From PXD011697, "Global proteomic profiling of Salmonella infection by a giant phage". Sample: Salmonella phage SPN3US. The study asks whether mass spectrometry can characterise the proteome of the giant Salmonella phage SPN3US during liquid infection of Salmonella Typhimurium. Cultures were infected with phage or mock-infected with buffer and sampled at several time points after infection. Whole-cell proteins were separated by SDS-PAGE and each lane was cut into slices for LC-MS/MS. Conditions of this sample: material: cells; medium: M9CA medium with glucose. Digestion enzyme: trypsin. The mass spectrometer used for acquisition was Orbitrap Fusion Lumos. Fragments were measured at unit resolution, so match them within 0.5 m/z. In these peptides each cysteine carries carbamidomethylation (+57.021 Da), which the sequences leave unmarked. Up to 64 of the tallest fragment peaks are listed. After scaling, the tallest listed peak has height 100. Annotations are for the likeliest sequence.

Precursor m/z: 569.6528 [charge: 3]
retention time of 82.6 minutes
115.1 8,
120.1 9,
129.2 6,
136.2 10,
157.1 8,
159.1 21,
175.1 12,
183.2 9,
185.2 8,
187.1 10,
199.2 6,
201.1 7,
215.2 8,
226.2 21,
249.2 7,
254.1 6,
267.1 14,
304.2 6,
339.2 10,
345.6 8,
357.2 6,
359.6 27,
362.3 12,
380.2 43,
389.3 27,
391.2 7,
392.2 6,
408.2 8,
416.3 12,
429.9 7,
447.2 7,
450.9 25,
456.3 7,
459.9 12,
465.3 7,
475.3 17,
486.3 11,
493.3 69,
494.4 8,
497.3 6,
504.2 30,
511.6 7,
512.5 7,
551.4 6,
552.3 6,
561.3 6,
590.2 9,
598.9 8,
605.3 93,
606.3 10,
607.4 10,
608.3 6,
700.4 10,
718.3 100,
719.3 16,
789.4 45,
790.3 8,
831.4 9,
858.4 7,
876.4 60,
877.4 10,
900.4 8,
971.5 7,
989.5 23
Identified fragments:
y6 or b6 718.3
y5 605.3
b4 493.3
y8 876.4
y7 or y14(2+) 789.4
b3 380.2
y4 504.2
y3 389.3
b6(2+) or y6(2+) 359.6
b8-H2O(2+) 450.9
y9 or b9 989.5
b4-H2O 475.3
b2 267.1
b7(2+) 416.3
y1 175.1
b8(2+) 459.9
b9-H2O(2+) or y9-H2O(2+) 486.3
y5 iso1 606.3
y8 iso1 877.4
b6-H2O or y6-H2O 700.4
b5 590.2
b7 831.4
b4 iso1 494.4
b8-H2O 900.4
y1-H2O 157.1
y11-H2O(2+) 598.9
y8-H2O(2+) 429.9
a4 465.3
Interpretation: EHLIPQLSALTDTLR (0.99)
Modified residues: none
Theoretical neutral mass: 1705.9363 Da
Explained intensity: 70%
Cleavages seen: 10 of 14
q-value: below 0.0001
Order not shown by the fragments: E1-H2, Q6-L7, A9-L10, T13-L14